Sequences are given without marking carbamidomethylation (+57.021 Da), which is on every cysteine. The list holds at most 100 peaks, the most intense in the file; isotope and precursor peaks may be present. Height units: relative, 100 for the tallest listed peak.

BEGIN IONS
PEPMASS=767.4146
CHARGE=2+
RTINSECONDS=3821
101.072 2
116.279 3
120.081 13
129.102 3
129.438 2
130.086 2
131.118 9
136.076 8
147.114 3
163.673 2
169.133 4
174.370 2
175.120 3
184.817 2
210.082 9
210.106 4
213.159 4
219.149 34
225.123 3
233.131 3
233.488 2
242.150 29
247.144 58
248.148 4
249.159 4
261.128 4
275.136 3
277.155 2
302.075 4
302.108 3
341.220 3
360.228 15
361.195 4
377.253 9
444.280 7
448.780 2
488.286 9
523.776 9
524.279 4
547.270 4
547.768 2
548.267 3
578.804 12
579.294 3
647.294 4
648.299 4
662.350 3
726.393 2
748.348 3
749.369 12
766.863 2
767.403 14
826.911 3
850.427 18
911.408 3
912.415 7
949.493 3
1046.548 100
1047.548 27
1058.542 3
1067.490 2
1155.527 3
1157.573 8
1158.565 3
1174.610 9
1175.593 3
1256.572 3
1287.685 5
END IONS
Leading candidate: FVIQPVTSSSNQVK
Conf.: 0.99
Also possible: none in contention
Modified residues: none | Precursor mass error: -3.4 ppm | Explained intensity: 70% | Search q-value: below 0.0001 | Protein's organism: Liquorilactobacillus hordei | Order taken from the database: F1-V2, N11-V13
Fragment matches: 101.072 is immonium Q | 120.081 is immonium F | 129.102 is y1-H2O | 130.086 is y1-NH3 | 147.114 is y1 | 213.159 is int VI | 219.149 is a2 | 242.150 is int IQ | 247.144 is b2 | 248.148 is b2 13C | 341.220 is int VIQ | 360.228 is b3 | 488.286 is b4 | 523.776 is y10++ | 524.279 is y10++ 13C | 578.804 is y11-H2O++ | 579.294 is y11-NH3++ | 662.350 is y6 | 749.369 is y7 | 850.427 is y8 | 949.493 is y9 | 1046.548 is b10 | 1047.548 is b10 13C | 1157.573 is y11-NH3 | 1174.610 is y11 | 1287.685 is y12

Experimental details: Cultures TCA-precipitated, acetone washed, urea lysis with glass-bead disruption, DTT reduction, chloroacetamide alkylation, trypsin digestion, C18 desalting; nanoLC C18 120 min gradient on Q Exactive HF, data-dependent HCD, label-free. Digestion was done with trypsin. For these measurements the instrument was Q Exactive HF and fragmentation was done by HCD.